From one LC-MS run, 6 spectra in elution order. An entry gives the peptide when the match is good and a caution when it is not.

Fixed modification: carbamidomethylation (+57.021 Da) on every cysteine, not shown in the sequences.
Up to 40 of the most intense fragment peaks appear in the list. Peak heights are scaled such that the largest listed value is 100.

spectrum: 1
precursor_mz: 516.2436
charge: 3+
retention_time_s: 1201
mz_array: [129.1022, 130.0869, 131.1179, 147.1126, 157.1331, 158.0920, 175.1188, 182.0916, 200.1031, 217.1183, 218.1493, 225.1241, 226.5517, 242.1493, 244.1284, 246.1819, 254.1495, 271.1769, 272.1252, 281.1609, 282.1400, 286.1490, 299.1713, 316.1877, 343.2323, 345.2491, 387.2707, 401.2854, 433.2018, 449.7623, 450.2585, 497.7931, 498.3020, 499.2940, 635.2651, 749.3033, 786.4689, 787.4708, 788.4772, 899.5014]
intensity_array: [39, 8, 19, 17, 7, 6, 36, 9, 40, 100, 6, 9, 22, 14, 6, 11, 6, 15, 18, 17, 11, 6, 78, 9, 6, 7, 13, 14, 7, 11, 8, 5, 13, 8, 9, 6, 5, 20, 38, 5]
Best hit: ALKPMEGANSDEER
Assignment confidence: highly likely, 85%
Precursor neutral mass: 1545.709 Da
Specificity: one end was not made by the enzyme
Assignments:
175.12 → y1
433.20 → y3
635.27 → y5
749.30 → y6
158.09 → y1-NH3
286.15 → y2-H2O
157.13 → a2

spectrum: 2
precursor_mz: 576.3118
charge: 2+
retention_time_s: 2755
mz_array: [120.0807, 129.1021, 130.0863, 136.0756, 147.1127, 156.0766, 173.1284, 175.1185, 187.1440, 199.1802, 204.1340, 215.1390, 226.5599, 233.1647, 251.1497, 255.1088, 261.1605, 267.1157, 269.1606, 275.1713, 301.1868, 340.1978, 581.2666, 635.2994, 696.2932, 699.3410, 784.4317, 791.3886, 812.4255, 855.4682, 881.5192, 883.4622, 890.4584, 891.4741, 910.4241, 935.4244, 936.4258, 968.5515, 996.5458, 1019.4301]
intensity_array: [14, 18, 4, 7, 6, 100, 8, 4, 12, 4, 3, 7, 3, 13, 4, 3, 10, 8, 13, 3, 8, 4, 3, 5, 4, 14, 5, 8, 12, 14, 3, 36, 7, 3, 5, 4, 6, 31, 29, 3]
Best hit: DRIENALALH
Assignment confidence: more likely than not, 80%
Precursor neutral mass: 1150.609 Da
Assignments:
156.08 → y1
269.16 → y2
340.20 → y3
699.34 → b6
812.43 → b7
883.46 → b8
996.55 → b9
251.15 → y2-H2O
255.11 → b2-NH3
784.43 → a7
855.47 → a8
968.55 → a9

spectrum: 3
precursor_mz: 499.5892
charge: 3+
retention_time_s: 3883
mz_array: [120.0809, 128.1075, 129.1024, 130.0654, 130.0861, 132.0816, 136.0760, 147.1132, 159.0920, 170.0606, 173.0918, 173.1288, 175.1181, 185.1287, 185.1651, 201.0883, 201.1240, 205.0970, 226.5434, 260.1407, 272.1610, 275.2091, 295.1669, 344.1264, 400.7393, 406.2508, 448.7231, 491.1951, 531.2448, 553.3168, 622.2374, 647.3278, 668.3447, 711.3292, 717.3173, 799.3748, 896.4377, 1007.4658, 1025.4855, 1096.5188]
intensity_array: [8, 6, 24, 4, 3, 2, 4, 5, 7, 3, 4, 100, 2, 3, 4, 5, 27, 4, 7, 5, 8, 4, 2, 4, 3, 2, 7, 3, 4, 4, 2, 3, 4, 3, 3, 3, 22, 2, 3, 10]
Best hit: TVSIAEPMDFMKK
Assignment confidence: almost certain, 99%
Precursor neutral mass: 1495.746 Da
Specificity: one end was not made by the enzyme
Assignments:
147.11 → y1
275.21 → y2
406.25 → y3
553.32 → y4
668.34 → y5
896.44 → y7
448.72 → y7^2
1025.49 → y8
1096.52 → y9
201.12 → b2
129.10 → y1-H2O
130.09 → y1-NH3
1007.47 → y8-H2O
173.13 → a2
173.09 → internal-AE-CO
185.13 → internal-IA
201.09 → internal-AE
272.16 → internal-SIA
344.13 → internal-PMD
491.20 → internal-PMDF
622.24 → internal-PMDFM
120.08 → F immonium

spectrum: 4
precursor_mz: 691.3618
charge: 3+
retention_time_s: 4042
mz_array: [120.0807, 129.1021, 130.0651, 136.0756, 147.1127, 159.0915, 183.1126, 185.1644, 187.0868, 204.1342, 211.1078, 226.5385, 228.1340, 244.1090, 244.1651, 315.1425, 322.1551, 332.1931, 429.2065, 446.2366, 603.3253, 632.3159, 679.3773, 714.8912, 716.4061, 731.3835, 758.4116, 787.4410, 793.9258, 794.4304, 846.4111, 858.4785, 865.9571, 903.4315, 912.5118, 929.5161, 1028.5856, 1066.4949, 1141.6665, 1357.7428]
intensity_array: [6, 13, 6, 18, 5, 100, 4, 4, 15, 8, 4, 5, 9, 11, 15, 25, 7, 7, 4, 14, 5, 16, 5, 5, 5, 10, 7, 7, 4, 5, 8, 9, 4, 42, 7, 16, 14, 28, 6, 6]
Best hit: INNGSASASEIVAAALKENGR
Assignment confidence: almost certain, 99%
Precursor neutral mass: 2071.064 Da
Specificity: one end was not made by the enzyme
Assignments:
603.33 → y5
716.41 → y6
787.44 → y7
858.48 → y8
929.52 → y9
1028.59 → y10
1141.67 → y11
1357.74 → y13
679.38 → y13^2
714.89 → y14^2
758.41 → y15^2
793.93 → y16^2
865.96 → y18^2
228.13 → b2
211.11 → b2-NH3
429.21 → internal-KENG
794.43 → y16^2 M+1

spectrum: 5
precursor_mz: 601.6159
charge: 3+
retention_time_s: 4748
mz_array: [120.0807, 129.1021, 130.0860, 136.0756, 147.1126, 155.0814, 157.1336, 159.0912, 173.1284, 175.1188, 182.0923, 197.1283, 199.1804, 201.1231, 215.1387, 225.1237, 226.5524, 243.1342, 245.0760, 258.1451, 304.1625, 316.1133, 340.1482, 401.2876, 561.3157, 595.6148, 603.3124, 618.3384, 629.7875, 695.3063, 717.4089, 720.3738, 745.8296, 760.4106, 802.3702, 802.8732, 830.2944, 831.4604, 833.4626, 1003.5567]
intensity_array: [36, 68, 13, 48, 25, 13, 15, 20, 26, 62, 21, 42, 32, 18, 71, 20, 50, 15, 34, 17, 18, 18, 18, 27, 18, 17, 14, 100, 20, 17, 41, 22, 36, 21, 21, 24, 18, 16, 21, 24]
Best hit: QAITMSGLDFNGIEER + a sodium ion in place of a proton (+21.982 Da) (site open)
Assignment confidence: about even, 40%
Precursor neutral mass: 1801.826 Da
Assignments:
175.12 → y1
304.16 → y2
603.31 → y5
629.79 → y11^2
695.31 → y12^2
745.83 → y13^2
802.37 → y14^2
182.09 → b2-H2O
595.61 → prec-H2O^3
258.15 → internal-SGL
120.08 → F immonium
802.87 → y14^2 M+1

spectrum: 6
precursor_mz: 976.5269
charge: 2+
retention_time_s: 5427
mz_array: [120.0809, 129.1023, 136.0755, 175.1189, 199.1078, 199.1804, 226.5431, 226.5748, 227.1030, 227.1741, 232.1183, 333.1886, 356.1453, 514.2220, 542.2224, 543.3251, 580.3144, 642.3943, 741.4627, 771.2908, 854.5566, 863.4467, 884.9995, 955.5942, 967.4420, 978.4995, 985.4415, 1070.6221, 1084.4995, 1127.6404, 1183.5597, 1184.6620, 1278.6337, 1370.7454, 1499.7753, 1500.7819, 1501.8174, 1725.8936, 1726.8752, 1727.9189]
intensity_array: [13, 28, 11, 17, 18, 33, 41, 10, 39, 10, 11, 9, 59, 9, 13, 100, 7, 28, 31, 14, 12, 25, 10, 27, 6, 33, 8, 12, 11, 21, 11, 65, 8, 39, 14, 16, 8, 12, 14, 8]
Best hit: LIPEEWGGDTIVVPISAR
Assignment confidence: almost certain, 99%
Precursor neutral mass: 1951.039 Da
Specificity: one end was not made by the enzyme
Assignments:
175.12 → y1
333.19 → y3
543.33 → y5
642.39 → y6
741.46 → y7
854.56 → y8
955.59 → y9
1070.62 → y10
1127.64 → y11
1184.66 → y12
1370.75 → y13
1499.78 → y14
1725.89 → y16
863.45 → y16^2
227.17 → b2
199.18 → a2
199.11 → internal-PE-CO
227.10 → internal-PE
356.15 → internal-PEE
542.22 → internal-PEEW
1500.78 → y14 M+1

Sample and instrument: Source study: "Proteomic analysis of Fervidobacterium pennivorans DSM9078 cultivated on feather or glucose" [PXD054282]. Taxon: Fervidobacterium pennivorans DSM 9078. Sample details: strain: DSM 9078; genome: CP003260. Digestion: trypsin. Instrument used: Orbitrap Exploris 480.